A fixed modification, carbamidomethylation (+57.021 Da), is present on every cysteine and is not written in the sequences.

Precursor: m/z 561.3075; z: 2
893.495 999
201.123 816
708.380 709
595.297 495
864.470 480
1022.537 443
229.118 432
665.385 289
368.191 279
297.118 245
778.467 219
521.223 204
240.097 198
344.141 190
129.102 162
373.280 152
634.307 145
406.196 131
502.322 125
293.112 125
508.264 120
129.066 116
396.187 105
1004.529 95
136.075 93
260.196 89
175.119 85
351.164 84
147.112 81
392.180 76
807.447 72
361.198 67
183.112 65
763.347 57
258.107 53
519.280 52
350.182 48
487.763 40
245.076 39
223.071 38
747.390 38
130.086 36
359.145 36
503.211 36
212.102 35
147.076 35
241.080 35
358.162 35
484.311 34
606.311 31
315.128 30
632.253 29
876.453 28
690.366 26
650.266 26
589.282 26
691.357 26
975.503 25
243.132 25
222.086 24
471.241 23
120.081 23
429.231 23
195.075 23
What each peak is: {"y1 +K": 147.112, "y2 +L": 260.196, "y3 +L": 373.280, "y4 +E": 502.322, "y5 +Y": 665.385, "y6 +L": 778.467, "y7 +D": 893.495, "y8 +E": 1022.537, "b2 +VE": 229.118, "b3 +D": 344.141, "b8": 975.503, "y1-H2O": 129.102, "y1-NH3": 130.086, "y4-H2O": 484.311, "y8-H2O": 1004.529, "a2": 201.123, "int(EL)": 243.132, "int(ED)": 245.076, "int(YE)": 293.112, "int(EDL)": 358.162, "int(DLY)": 392.180, "int(LYE)": 406.196, "int(LYEL)": 519.280, "int(EDLY)": 521.223, "imm(Y)": 136.075}
Shortlist:
* VEDLYELLK: 99%
PTMs: none; Precursor mass error: -1.0 ppm; Share of listed intensity explained: 55%; Species: Homo sapiens; Measured neutral mass: 1120.600 Da

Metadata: The analysed material came from Homo sapiens. Precursors were fragmented using HCD.